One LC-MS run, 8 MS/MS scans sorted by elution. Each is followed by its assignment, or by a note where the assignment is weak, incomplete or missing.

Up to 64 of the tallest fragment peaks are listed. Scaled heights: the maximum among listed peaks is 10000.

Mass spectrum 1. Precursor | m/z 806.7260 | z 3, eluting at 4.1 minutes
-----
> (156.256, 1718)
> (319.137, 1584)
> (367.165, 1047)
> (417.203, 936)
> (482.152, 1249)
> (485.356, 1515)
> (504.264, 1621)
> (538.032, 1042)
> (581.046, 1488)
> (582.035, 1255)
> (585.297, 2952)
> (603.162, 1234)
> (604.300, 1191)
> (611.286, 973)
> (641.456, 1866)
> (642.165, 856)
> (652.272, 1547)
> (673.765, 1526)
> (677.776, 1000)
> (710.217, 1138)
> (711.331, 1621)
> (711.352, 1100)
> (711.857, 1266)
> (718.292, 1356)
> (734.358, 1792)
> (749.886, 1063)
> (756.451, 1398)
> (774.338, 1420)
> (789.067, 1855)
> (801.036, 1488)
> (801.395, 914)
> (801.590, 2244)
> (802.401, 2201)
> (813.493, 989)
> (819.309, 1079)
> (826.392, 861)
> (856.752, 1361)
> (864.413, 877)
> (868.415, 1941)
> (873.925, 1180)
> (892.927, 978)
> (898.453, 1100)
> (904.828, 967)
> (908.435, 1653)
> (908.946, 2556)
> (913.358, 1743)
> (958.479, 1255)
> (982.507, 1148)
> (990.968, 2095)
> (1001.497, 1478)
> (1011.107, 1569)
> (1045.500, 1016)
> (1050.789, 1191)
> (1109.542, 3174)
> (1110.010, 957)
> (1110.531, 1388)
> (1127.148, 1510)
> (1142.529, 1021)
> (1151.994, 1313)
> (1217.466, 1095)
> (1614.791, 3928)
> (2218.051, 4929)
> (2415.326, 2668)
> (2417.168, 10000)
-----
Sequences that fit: {"VTSESVAEDGDKEEEGDRKPIK": "low"}
Peak annotations: 417.203 [b4], 485.356 [y4], 585.297 [b6-H2O], 641.456 [y5], 801.036 [precursor-NH3^3], 813.493 [y7], 864.413 [y15-NH3^2], 908.435 [y16^2], 1001.497 [y18^2], 1109.542 [y20^2], 2218.051 [y20]

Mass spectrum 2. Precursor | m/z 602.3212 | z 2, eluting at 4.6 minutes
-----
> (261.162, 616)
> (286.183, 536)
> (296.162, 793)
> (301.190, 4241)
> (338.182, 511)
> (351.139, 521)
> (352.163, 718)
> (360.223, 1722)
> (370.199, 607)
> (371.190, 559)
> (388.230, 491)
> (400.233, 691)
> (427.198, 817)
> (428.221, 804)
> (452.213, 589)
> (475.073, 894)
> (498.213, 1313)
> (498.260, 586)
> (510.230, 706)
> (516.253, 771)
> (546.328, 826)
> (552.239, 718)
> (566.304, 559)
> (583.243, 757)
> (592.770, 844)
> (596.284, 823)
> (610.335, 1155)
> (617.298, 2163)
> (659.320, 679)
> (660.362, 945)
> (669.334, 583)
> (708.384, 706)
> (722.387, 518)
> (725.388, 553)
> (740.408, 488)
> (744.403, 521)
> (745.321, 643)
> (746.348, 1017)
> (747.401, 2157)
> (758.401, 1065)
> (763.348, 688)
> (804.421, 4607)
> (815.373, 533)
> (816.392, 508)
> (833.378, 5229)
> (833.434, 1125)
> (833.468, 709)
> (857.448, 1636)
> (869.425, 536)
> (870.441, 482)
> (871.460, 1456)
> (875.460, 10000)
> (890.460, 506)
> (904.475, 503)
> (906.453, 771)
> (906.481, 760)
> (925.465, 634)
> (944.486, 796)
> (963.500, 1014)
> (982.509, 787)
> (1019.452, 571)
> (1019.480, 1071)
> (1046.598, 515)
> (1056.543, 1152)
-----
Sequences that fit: {"TGGIAGSNSVVNK": "very high"}
Modified residues: none; Molecular formula: C49H86N16O19; Species: Plasmodium berghei
Peak annotations: 360.223 [y3], 546.328 [y5], 660.362 [y6], 747.401 [y7], 804.421 [y8], 857.448 [y9-H2O], 875.460 [y9], 925.465 [b11-H2O]

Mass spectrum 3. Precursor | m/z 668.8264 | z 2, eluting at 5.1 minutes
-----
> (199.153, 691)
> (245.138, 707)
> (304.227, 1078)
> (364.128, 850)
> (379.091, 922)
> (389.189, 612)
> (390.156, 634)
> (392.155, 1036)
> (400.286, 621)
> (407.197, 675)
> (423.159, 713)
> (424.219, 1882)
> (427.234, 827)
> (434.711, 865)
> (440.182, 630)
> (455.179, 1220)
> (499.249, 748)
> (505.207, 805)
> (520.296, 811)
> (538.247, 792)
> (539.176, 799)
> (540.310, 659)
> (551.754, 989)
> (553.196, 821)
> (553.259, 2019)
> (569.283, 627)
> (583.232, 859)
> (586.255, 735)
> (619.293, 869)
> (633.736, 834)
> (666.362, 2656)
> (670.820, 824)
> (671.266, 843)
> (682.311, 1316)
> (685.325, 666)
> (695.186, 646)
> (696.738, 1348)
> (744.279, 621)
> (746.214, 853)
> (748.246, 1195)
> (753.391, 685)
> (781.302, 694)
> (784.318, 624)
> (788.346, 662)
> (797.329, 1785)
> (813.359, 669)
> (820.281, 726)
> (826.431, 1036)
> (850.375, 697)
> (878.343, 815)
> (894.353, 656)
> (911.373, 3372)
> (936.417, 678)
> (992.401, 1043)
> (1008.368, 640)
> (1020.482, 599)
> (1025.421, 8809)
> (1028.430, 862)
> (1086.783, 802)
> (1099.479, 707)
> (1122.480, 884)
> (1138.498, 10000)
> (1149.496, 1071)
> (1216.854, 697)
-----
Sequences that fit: {"VVINNDEEYNK": "very high"}
Modified residues: none; Molecular formula: C57H89N15O22; Species: Plasmodium berghei
Peak annotations: 407.197 [y3-NH3], 424.219 [y3], 540.310 [b5], 553.259 [y4], 619.293 [y10^2], 682.311 [y5], 797.329 [y6], 894.353 [y7-NH3], 911.373 [y7], 1025.421 [y8], 1138.498 [y9]

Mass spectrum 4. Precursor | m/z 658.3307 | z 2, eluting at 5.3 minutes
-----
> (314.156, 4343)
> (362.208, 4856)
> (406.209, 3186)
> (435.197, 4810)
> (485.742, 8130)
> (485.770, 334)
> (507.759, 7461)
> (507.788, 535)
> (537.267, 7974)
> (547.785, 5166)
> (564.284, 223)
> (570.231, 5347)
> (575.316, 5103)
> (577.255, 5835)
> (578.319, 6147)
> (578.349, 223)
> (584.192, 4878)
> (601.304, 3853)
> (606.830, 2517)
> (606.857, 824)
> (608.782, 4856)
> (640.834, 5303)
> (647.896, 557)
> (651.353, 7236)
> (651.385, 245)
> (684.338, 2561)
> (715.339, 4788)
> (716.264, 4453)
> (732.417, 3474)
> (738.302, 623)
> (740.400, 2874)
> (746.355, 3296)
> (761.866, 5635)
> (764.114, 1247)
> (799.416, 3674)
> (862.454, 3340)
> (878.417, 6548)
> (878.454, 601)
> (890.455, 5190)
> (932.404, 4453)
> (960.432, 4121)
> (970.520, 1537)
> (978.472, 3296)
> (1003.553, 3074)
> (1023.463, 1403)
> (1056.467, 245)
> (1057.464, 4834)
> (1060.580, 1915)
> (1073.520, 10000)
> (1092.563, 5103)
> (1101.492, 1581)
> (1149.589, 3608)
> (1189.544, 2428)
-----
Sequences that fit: {"KNPNFNYYQK": "high"}
Modified residues: none; Molecular formula: C61H86N16O17; Species: Plasmodium berghei
Peak annotations: 537.267 [y8^2], 601.304 [b5], 715.339 [b6], 878.417 [b7], 1023.463 [b8-H2O], 1056.467 [y8-NH3], 1073.520 [y8]

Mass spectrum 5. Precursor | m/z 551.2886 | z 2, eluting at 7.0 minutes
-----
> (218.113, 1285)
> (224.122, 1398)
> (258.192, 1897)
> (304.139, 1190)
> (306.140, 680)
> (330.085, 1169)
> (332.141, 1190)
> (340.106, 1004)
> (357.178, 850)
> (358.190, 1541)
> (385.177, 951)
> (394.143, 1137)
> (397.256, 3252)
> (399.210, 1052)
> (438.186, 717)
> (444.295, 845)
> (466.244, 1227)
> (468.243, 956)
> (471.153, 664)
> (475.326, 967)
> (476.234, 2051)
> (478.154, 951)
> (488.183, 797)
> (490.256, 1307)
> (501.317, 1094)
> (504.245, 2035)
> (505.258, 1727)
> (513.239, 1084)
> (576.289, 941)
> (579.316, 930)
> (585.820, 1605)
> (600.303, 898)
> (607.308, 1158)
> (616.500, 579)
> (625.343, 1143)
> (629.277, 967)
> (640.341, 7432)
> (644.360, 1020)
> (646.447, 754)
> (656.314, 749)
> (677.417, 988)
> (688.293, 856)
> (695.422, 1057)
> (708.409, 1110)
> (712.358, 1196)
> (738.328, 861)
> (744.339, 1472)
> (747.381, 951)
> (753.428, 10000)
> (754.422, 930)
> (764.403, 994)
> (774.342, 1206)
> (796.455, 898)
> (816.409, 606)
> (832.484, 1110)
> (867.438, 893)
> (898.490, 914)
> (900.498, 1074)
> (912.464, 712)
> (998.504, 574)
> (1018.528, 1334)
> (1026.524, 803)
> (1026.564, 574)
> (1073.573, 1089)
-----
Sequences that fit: {"SNFINEIHK": "very high"}
Modified residues: none; Molecular formula: C49H76N14O15; Species: Plasmodium berghei
Peak annotations: 357.178 [internal INE], 397.256 [y3], 504.245 [internal FINE], 576.289 [b5], 640.341 [y5], 688.293 [b6-NH3], 753.428 [y6], 900.498 [y7]

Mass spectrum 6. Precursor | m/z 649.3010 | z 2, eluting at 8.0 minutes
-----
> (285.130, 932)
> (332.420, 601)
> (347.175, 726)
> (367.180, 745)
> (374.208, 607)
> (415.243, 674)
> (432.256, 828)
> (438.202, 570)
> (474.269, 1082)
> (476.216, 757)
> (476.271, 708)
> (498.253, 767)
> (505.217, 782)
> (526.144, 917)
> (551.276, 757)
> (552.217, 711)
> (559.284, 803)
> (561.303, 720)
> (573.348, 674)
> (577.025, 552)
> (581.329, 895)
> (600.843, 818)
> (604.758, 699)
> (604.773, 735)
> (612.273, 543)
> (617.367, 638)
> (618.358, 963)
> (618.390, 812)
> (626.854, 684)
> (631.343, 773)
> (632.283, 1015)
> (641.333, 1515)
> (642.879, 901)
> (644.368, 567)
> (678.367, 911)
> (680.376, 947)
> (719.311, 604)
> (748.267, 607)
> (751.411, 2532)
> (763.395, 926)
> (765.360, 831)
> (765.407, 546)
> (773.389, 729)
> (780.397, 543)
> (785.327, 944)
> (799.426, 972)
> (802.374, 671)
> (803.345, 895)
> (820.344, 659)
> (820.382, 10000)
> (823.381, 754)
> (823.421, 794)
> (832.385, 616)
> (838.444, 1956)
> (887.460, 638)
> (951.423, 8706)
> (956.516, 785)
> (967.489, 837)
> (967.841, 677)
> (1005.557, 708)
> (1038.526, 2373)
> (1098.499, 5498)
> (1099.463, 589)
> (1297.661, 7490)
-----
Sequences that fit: {"AQFMGDSELSGR": "high"}
Modified residues: none; Molecular formula: C53H84N16O20S; Species: Plasmodium berghei
Peak annotations: 347.175 [b3], 432.256 [y4], 476.216 [y9^2], 561.303 [y5], 604.773 [y11-H2O^2], 802.374 [y8-H2O], 803.345 [y8-NH3], 820.382 [y8], 951.423 [y9], 1098.499 [y10]

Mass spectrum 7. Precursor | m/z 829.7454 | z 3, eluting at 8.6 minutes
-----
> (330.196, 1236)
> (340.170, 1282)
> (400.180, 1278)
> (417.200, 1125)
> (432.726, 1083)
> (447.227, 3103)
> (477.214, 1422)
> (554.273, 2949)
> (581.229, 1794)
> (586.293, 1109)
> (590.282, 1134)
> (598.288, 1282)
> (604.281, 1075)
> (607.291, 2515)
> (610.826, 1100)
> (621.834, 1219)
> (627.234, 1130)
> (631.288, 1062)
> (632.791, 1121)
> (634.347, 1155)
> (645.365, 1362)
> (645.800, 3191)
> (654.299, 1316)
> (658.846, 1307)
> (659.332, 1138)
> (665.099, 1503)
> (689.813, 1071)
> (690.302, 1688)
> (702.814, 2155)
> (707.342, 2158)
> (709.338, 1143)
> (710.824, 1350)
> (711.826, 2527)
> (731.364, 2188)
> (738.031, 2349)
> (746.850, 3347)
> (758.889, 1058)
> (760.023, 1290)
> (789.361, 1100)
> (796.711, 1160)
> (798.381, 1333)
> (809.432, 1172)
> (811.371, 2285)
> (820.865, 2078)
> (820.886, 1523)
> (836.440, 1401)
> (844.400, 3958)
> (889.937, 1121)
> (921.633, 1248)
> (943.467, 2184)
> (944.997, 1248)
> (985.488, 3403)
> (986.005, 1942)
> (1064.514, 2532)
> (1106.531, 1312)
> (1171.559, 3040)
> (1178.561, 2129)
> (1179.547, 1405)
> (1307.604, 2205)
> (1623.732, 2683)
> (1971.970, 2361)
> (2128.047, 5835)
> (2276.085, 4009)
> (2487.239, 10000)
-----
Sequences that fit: {"VIM(+15.99)SAPPKDDTPIYVM(+15.99)GINHEK": "high"}
Modified residues: oxidation on M3 and oxidation on M16; Molecular formula: C109H175N27O35S2
Peak annotations: 447.227 [b4], 586.293 [b11^2], 658.846 [y11^2], 844.400 [y7], 943.467 [y8], 985.488 [y17^2], 1064.514 [y19^2], 1106.531 [y9], 1171.559 [b11], 2128.047 [y19], 2487.239 [precursor]

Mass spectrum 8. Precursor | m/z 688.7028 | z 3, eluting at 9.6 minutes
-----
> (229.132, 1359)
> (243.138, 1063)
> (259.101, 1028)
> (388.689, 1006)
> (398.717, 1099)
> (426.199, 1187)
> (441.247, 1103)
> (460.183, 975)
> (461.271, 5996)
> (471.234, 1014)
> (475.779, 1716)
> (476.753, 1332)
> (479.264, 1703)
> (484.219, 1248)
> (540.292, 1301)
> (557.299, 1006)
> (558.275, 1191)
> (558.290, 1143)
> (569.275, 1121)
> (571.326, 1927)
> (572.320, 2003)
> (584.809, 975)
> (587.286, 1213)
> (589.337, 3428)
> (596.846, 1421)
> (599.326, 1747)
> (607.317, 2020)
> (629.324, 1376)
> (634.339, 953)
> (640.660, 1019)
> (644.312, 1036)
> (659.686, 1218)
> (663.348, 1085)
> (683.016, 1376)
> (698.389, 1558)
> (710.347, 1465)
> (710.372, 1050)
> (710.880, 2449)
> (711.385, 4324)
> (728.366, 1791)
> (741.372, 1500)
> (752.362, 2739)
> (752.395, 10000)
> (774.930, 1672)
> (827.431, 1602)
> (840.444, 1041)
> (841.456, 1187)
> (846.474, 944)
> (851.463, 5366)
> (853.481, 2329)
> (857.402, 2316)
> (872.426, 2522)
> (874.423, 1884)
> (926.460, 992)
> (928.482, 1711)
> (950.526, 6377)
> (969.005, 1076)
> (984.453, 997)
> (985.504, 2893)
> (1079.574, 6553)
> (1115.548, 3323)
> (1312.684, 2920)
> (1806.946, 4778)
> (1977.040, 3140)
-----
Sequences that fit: {"SGIEEKPMIEVVYQGEKK": "very high"}
Modified residues: none; Molecular formula: C91H150N22O30S
Peak annotations: 461.271 [y4], 540.292 [y9^2], 571.326 [y5-H2O], 589.337 [y5], 607.317 [b11^2], 659.686 [y17^3], 683.016 [precursor-NH3^3], 710.880 [y12^2], 741.372 [b7], 752.395 [y6], 774.930 [y13^2], 851.463 [y7], 872.426 [b8], 950.526 [y8], 985.504 [b9], 1079.574 [y9], 1312.684 [b12], 1806.946 [y15], 1977.040 [y17]

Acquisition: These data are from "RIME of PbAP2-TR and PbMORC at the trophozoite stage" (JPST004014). Material from Plasmodium berghei was analysed. Recorded for this sample: material: parasites from infected mouse whole blood; time: 12 h post infection (trophozoite stage); extract: anti-GFP chromatin immunoprecipitation (RIME). Enzyme used for proteolysis: trypsin.